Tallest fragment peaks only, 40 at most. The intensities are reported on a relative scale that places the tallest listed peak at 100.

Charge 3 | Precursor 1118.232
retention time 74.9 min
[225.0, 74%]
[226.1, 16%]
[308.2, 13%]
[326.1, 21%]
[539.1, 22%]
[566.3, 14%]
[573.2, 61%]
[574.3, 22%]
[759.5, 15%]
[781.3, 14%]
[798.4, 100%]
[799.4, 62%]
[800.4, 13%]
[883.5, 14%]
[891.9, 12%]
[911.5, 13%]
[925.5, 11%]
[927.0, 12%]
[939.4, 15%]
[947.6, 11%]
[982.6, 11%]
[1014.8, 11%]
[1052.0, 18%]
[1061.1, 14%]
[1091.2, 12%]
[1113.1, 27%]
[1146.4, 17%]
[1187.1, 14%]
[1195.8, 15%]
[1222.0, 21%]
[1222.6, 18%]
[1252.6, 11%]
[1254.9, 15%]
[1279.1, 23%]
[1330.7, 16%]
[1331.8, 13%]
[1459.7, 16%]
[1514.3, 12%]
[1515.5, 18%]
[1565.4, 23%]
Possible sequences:
* SHTGGVSLDAVDLHGAYTIQGQYAIPQPDLTK (0.90)
PTMs: none | Elemental formula: C148H230N40O49 | Explained intensity: 59% | Bond coverage: 12 of 31 | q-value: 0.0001 | Precursor neutral mass: 3351.674 Da | Residues the ladder does not order: S1-H2, G4-V6, S7-A10, V11-L13, H14-A16, Y17-T18, I19-Q20, G21-Y23, P26-Q27, P28-K32
Labelled peaks: 225.0 = b2, 326.1 = b3, 539.1 = b6, 573.2 = y5, 574.3 = y5+i, 759.5 = b16²⁺, 781.3 = y7-NH3, 798.4 = y7, 799.4 = y7+i, 891.9 = b18²⁺, 911.5 = y8, 925.5 = b10, 982.6 = y9, 1222.0 = b24²⁺, 1252.6 = b13, 1330.7 = y12, 1331.8 = y12+i, 1514.3 = y29²⁺

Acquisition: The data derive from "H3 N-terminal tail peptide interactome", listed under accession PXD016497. Organism of origin: Xenopus laevis. Sample conditions: material: egg extract; extract: biotinylated H3.3 N-terminal tail peptide pull-down, streptavidin beads. Protease used: trypsin. The spectra come from Orbitrap Fusion, and fragmentation was by HCD. Low-resolution MS/MS; allow 0.5 m/z on fragment masses.